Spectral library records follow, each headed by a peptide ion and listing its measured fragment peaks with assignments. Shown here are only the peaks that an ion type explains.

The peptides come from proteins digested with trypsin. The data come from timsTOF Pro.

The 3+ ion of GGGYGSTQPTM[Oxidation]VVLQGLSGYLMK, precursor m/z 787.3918
278.1547   7.5 (y2)
391.2433   20.6 (y3)
392.1560   9.4 (b5)
479.1829   6.9 (b6)
490.2534   7.6 (y9-NH3++)
498.7602   7.4 (y9++)
554.2988   9.7 (y4)
690.2797   27.2 (b8-H2O)
698.3541   46.1 (y6)
708.3009   24.1 (b8)
811.4387   44.7 (y7)
826.9353   10.9 (y15++)
851.4166   7.2 (y8-NH3)
868.4590   100.0 (y8)
996.5211   45.3 (y9)
1035.4125   24.0 (b11-H2O)
1109.6024   81.7 (y10)
Posterior probability: 99%